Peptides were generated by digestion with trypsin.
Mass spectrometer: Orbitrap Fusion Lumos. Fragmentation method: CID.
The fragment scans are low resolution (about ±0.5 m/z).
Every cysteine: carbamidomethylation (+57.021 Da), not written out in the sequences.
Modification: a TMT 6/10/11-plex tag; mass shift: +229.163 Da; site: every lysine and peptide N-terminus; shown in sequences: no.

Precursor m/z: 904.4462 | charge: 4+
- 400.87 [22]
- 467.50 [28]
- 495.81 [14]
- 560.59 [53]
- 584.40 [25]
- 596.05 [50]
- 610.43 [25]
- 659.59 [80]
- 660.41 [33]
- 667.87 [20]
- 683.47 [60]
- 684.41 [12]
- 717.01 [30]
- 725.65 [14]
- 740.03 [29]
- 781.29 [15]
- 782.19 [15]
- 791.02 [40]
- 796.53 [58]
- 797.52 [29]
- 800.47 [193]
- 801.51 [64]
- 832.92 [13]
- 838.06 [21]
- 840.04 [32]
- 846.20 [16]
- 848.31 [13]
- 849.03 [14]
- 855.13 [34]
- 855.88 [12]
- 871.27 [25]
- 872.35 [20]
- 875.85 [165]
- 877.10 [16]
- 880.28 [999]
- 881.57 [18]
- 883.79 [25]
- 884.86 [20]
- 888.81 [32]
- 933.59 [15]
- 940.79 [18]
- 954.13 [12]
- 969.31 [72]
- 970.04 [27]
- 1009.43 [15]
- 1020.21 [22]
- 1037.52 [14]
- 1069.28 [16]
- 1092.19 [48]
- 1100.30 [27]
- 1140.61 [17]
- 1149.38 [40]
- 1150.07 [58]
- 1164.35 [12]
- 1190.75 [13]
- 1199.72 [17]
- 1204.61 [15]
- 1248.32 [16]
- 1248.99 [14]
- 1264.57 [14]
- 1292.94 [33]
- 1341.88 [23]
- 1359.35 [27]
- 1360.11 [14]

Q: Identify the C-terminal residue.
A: K = lysine.

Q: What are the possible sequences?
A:
  LGLAVIHGEAQCTELDMDDGRHS[Phospho]PPMVK: 95%

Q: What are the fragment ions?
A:
- 880.28: prec-98^4
- 800.47: y5
- 875.85: y20^3
- 659.59: y9^2
- 801.51: y5 isotope
- 683.47: b5
- 796.53: b6
- 596.05: b10^2
- 1092.19: b18^2
- 855.13: b14^2
- 840.04: y12^2
- 717.01: y10^2
- 740.03: b12^2
- 797.52: b6 isotope
- 467.50: b7^2
- 1359.35: b23-98^2
- 584.40: b4
- 610.43: y9-98^2
- 1341.88: y21^2
- 1020.21: y16-98^2
- 400.87: y5^2
- 667.87: y10-98^2
- 684.41: b5 isotope

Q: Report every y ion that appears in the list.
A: y5, y9, y10, y12, y20 and y21.

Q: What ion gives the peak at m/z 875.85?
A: The ion observed at m/z 875.85 is y20^3. It represents the last 20 residues (EAQCTELDMDDGRHSPPMVK), charge 3+.